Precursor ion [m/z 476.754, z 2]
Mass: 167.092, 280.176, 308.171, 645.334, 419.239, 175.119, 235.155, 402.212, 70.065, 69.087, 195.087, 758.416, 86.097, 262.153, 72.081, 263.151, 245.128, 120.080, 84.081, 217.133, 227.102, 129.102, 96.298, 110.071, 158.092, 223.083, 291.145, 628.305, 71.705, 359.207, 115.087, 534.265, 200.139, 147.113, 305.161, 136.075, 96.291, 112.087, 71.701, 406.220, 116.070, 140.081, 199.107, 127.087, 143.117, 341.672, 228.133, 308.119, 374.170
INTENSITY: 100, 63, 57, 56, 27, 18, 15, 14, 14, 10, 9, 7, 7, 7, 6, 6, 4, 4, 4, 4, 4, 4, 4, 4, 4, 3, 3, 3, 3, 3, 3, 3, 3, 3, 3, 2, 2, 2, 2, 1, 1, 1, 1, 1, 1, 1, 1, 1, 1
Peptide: H[Carbamidomethyl]LPEPFR
ID confidence: 45%
Also possible: [Carbamidomethyl]-HLPEPFR (confidence 40%)
Source protein: Tryptophanase (tnaA, Q8XB34)
Protein's organism: Escherichia coli
Neutral mass: 951.493 Da
Fragment ions for the leading candidate: immonium P = 70.065, immonium L/I = 86.097, immonium H = 110.071, immonium R-NH3 = 112.087, immonium F = 120.080, y1-NH3 = 158.092, a1 = 167.092, y1 = 175.119, int PE-CO = 199.107, int PF-CO = 217.133, int PE = 227.102, int PF = 245.128, a2 = 280.176, y2-NH3 = 305.161, b2 = 308.171, int EPF = 374.170, y3-NH3 = 402.212, y3 = 419.239, b4 = 534.265, y5-NH3 = 628.305, y5 = 645.334, y6 = 758.416

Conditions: Sample: Escherichia coli. The proteins underwent trypsin digestion. The mass spectrometer used was Q Exactive, with HCD as the fragmentation method.